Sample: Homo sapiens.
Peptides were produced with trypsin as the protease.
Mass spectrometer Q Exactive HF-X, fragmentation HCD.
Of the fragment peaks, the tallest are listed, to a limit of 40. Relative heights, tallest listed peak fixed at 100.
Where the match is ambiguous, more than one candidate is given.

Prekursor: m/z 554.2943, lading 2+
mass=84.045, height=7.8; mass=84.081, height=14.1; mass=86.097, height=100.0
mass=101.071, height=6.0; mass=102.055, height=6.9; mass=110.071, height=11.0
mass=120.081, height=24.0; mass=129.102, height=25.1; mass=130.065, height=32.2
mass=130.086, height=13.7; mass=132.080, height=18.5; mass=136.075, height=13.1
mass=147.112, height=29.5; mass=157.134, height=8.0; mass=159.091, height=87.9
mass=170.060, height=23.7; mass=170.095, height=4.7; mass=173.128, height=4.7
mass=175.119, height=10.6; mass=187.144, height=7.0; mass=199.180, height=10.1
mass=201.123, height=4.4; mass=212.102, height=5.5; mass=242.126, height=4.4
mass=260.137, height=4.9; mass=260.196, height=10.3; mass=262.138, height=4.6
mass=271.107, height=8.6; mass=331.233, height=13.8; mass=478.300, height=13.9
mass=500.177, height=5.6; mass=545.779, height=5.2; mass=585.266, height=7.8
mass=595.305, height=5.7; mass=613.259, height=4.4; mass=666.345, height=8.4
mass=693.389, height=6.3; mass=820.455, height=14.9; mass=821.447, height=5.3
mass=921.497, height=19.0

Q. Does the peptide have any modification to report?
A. No, none.

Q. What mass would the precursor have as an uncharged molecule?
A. The m/z less the proton mass (1.00728), all multiplied by 2, is 1106.574 Da.

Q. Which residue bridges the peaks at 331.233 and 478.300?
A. A difference of 147.067 is observed; it matches phenylalanine (F), residue mass 147.068.

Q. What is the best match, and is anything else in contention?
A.
1) WTDNIFAIK	99%

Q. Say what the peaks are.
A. 86.097 L/I immonium, 159.091 W immonium, 147.112 y1, 129.102 y1-H2O, 120.081 F immonium, 921.497 y8, 820.455 y7, 84.081 K-NH3 immonium, 478.300 y4, 331.233 y3, 130.086 y1-NH3, 260.196 y2, 500.177 b4-NH3, 545.779 p-NH3++, 260.137 a2, 613.259 b5-NH3

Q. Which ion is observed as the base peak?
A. The identity of the m/z 86.097 peak is L/I immonium: the immonium ion of leucine or isoleucine.

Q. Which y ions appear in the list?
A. y1, y2, y3, y4, y7 and y8.